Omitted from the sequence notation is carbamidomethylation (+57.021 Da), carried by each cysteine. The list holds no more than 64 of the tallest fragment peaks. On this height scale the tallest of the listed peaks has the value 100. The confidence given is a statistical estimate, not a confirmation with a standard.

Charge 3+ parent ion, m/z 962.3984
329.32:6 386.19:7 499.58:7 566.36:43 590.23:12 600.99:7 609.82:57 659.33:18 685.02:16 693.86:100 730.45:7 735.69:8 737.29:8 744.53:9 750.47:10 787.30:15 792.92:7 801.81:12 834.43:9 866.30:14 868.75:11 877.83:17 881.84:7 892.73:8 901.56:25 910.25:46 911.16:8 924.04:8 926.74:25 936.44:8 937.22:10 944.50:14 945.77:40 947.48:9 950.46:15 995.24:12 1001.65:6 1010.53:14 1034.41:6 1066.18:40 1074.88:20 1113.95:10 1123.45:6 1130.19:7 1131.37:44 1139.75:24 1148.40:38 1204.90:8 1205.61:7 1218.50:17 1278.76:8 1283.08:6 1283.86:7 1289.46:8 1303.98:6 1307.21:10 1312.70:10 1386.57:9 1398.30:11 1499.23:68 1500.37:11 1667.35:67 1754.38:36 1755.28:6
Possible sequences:
1. TCSQIFEEAGCDTPASPSCGACLGGPR (99%)
Modified residues: only the fixed ones; Elemental formula: C115H181N35O44S4; Matched intensity: 83%; Backbone bonds with an ion: 22 of 26; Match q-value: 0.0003; Protein: Os02g0125100 protein (Os02g0125100, Q6Z702); Protein positions: 432-458; Taxon: Oryza sativa; Observed mass: 2884.173 Da; Order not shown by the fragments: T1-C2, S3-Q4, C22-L23, P26-R27
Matched peaks: 386.19 is y(4) | 566.36 is y(11)++ | 590.23 is b(5) | 609.82 is y(12)++ | 659.33 is y(6) | 693.86 is y(14)++ | 730.45 is y(7) | 737.29 is b(6) | 744.53 is y(15)++ | 750.47 is b(13)++ | 787.30 is y(8) | 792.92 is y(16)-H2O++ | 801.81 is y(16)++ | 834.43 is b(15)++ | 866.30 is b(7) | 868.75 is b(16)-H2O++ | 877.83 is b(16)++ | 881.84 is y(17)++ | 910.25 is y(18)++ | 926.74 is b(17)++ | 937.22 is y(19)-NH3++ or y(19)-H2O++ | 945.77 is y(19)++ | 947.48 is y(9) | 995.24 is b(8) | 1010.53 is y(20)++ | 1034.41 is y(10) | 1066.18 is b(9) | 1074.88 is y(21)++ | 1113.95 is b(21)++ | 1123.45 is b(10) | 1131.37 is y(11) | 1148.40 is y(22)++ | 1204.90 is y(23)++ | 1218.50 is y(12) | 1278.76 is b(24)++ | 1289.46 is y(13) | 1307.21 is b(25)++ | 1312.70 is y(25)++ | 1386.57 is y(14) | 1398.30 is b(12) | 1499.23 is b(13) | 1500.37 is b(13) isotope | 1667.35 is b(15) | 1754.38 is b(16) | 1755.28 is b(16) isotope

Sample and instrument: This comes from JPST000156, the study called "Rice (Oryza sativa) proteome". Source organism: Oryza sativa. Shotgun proteogenomics of undifferentiated cultured rice cells to build a proteome database that maps peptides to the rice genome and finds novel gene features. Tryptic digests were analysed unfractionated or after strong cation exchange or isoelectric focusing fractionation. Experimental condition: material: undifferentiated cultured cells; extract: tryptic digest; fraction: IEF fraction 1. enzyme=trypsin. MS instrument: LTQ Orbitrap. Fragment tolerance: 0.5 m/z.